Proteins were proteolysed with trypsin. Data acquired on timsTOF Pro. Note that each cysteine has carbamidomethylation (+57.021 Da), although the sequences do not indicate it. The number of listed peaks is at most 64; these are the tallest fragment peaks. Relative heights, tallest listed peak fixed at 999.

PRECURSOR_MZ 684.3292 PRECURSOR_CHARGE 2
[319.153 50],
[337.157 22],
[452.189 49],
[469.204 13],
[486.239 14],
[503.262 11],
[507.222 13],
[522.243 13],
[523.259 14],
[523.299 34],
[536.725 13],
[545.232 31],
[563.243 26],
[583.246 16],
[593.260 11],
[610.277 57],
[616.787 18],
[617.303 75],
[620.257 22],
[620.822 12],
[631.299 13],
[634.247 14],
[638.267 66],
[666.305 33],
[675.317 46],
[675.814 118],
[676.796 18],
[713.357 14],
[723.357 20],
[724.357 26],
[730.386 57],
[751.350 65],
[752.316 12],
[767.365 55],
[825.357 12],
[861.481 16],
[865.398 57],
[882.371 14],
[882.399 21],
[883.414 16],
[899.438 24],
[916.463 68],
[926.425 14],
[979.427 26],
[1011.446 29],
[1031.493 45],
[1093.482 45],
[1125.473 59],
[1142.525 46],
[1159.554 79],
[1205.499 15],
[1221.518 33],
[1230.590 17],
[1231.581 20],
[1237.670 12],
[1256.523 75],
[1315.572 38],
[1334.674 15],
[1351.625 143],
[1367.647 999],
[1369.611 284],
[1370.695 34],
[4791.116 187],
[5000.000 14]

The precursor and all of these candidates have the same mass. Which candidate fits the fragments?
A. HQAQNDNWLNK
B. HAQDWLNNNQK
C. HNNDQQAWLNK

Chosen: B (HAQDWLNNNQK). For the b and y ions, the match counts are 4 for A, 14 for B and 2 for C.

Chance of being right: 0.99
Explained peaks: 319.153 is b3-H2O; 337.157 is b3; 452.189 is b4; 486.239 is y4-NH3; 503.262 is y4; 610.277 is a5; 617.303 is y5; 620.257 is b5-H2O; 638.267 is b5; 675.317 is prec-H2O^2; 675.814 is prec-NH3^2; 713.357 is y6-NH3; 723.357 is a6; 730.386 is y6; 751.350 is b6; 865.398 is b7; 899.438 is y7-NH3; 916.463 is y7; 979.427 is b8; 1031.493 is y8; 1093.482 is b9; 1142.525 is y9-NH3; 1159.554 is y9; 1230.590 is y10; 1367.647 is prec
Likely interfering peptide: LMNEDEDGYRK [z=2] - 523.299 is y4; 767.365 is y6; 882.399 is y7; 1011.446 is y8; 1256.523 is y10